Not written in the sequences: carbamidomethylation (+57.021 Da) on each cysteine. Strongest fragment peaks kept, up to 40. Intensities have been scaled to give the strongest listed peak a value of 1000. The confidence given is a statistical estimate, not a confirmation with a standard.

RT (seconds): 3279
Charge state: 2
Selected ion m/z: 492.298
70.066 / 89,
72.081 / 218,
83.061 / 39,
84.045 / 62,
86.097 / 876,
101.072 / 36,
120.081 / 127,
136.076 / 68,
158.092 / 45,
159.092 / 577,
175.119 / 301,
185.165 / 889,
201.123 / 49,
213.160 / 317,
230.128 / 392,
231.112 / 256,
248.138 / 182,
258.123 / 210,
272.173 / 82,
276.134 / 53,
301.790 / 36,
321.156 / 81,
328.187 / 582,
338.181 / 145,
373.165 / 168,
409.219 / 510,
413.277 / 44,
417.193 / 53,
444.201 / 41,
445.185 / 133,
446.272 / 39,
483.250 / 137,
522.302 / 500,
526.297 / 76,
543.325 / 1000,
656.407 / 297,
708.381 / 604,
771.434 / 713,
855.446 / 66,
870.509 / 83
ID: LVDLPGLTR, probability 99%
Mods: none
Chemical formula: C44H78N12O13
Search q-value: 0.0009
From protein: Vacuolar protein sorting-associated protein 1 (SMACR_04485, A0A8S8ZX08)
Location: 166-174
Taxon: Sordaria macrospora
Observed mass: 982.581 Da
Peptide ends: one end was not made by the enzyme
Residues the ladder does not order: G6-T8
Fragment assignments: 175.119 y1+ | 446.272 y4+ | 543.325 y5+ | 656.407 y6+ | 771.434 y7+ | 870.509 y8+ | 213.160 b2+ | 328.187 b3+ | 158.092 y1-NH3+ | 526.297 y5-NH3+ | 185.165 a2+ | 70.066 imm P | 72.081 imm V | 86.097 imm L/I

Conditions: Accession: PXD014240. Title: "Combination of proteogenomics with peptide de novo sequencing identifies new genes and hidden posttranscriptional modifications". organism=Sordaria macrospora. Recorded for this sample: strain: R19027 (wild type); genotype: wild type; genome: PRJNA391581; material: mycelium; time: 7 days; medium: BMM liquid medium; method: trypsin digestion, pH 8. The protein sample was treated with trypsin for digestion.